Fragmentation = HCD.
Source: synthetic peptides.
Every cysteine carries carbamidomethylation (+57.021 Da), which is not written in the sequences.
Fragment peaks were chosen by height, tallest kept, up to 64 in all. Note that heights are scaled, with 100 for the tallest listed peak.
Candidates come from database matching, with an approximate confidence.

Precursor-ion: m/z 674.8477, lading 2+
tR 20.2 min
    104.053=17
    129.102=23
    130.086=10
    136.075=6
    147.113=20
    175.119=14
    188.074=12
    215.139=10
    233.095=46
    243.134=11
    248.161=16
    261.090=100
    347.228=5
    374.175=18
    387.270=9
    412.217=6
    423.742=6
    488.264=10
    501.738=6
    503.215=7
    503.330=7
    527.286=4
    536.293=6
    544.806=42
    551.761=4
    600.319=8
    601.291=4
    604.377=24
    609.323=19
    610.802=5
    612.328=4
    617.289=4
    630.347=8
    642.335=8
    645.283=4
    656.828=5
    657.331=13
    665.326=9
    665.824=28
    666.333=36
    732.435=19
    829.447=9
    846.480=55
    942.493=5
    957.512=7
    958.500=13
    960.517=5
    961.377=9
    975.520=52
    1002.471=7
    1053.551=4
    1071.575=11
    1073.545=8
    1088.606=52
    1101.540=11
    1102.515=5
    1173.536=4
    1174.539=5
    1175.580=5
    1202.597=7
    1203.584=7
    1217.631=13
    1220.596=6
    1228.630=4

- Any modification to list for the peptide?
  None to report.

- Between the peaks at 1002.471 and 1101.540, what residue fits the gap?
  The step is 99.069; valine (V) has residue mass 99.068 and matches it.

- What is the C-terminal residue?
  Lysine, i.e. K.

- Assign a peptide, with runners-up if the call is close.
  1. MELENQTRVTK (0.99)

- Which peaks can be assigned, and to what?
  104.053	immonium M
129.102	y1-H2O
130.086	y1-NH3
147.113	y1
215.139	internal EL-CO
233.095	a2
243.134	internal EL
248.161	y2
261.090	b2
347.228	y3
374.175	b3
423.742	y7++
488.264	y8++
501.738	b8++
503.215	b4
503.330	y4
536.293	y9-NH3++
544.806	y9++
600.319	y10-H2O++
604.377	y5
609.323	y10++
666.333	prec-NH3++
732.435	y6
829.447	y7-NH3
846.480	y7
957.512	y8-H2O
958.500	y8-NH3
975.520	y8
1002.471	b8
1071.575	y9-NH3
1073.545	a9
1088.606	y9
1101.540	b9